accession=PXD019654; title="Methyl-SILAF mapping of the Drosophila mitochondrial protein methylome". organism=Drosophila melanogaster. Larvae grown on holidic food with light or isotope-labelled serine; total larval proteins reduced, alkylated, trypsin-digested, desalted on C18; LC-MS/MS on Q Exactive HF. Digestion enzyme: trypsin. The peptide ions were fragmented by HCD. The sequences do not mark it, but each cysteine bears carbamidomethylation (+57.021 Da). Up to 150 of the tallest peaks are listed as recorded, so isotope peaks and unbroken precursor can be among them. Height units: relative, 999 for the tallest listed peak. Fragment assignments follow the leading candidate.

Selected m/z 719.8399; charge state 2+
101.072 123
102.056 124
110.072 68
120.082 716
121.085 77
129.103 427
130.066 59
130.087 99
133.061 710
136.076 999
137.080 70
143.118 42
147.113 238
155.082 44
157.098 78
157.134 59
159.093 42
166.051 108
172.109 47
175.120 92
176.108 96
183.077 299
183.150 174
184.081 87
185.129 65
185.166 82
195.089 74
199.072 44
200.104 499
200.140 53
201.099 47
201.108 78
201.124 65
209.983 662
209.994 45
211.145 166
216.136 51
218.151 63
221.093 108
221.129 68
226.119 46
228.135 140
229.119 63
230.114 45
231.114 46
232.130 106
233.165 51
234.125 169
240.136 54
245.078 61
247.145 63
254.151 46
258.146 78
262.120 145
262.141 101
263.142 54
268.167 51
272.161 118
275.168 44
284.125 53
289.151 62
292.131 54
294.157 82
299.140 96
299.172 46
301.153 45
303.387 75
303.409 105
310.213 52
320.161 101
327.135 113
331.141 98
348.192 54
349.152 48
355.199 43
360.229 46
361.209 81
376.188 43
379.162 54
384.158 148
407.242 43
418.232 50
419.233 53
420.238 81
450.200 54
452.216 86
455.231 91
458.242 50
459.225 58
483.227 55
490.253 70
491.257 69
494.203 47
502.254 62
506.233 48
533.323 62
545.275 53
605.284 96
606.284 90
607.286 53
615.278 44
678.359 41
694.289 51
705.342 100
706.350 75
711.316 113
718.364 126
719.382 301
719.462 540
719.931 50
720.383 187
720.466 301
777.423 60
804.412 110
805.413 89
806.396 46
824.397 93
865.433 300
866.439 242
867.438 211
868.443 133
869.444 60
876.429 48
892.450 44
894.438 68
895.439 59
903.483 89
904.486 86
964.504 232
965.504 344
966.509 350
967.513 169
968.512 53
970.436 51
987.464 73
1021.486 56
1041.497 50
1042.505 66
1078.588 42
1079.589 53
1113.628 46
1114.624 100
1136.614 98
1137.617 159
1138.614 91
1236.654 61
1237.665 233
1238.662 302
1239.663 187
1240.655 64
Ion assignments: imm. Q (101.07) | imm. F (120.08) | imm. F 13C (121.09) | y1 (133.06) | imm. Y (136.08) | imm. Y 13C (137.08) | y2 (232.13) | a2 (234.13) | b2 (262.12) | y3 (289.15) | int(YGV) (320.16) | b3-H2O (331.14) | int(ALY) (348.19) | b3 (349.15) | int(SYQ) (379.16) | int(YYG) (384.16) | int(SYQA) (450.20) | y4 (452.22) | int(YYGV) (483.23) | b4-H2O (494.20) | y5 (615.28) | b6-NH3 (694.29) | b6 (711.32) | b7 (824.40) | b8-NH3 (970.44) | b8 (987.46)
Match: NFSYQALYYGVN
Match confidence: 99%
Modifications: none
Molecular formula: C68H91N15O20
Calculated mass: 1437.6565 Da
Mass error: +6.1 ppm
Share of listed intensity explained: 24%
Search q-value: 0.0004
Species: Drosophila melanogaster
Measured neutral mass: 1437.665 Da
Another precursor seems to contribute: GHVIDGVSEFPLVVSDEVQK (3+, m/z 718.71): y1 (147.11) | b2 (195.09) | b3 (294.16) | b4 (407.24) | b7 (678.36) | y6 (705.34) | y7 (804.41) | b9 (894.44) | y8 (903.48) | b10 (1041.50)